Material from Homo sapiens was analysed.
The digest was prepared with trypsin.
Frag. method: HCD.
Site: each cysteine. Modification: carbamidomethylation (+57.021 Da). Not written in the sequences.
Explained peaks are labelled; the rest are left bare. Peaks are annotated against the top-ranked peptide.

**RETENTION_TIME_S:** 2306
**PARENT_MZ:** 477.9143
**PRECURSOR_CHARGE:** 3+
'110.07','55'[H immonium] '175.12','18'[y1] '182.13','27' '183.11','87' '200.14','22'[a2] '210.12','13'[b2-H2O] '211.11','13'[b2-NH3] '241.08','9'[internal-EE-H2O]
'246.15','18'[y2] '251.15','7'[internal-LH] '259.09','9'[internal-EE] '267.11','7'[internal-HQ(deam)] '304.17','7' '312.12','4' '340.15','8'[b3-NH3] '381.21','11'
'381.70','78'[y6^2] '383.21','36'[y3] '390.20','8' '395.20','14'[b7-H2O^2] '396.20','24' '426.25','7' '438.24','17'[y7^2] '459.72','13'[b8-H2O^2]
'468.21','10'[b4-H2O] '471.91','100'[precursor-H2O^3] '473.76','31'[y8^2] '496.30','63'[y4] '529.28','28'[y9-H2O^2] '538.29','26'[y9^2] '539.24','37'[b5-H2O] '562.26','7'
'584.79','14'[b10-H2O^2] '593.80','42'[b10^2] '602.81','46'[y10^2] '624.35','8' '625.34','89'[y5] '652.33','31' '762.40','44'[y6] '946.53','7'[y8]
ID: QVEEALHQ(deam)LHAR
Confidence: almost certain, 99%
PTMs: deamidation on Q8; Molecular formula: C61H98N20O20; Error: -3.9 ppm; Explained intensity: 80%; Backbone bonds with an ion: 10 of 11; From protein: 26S proteasome non-ATPase regulatory subunit 9 (PSMD9, O00233); Location: 92-103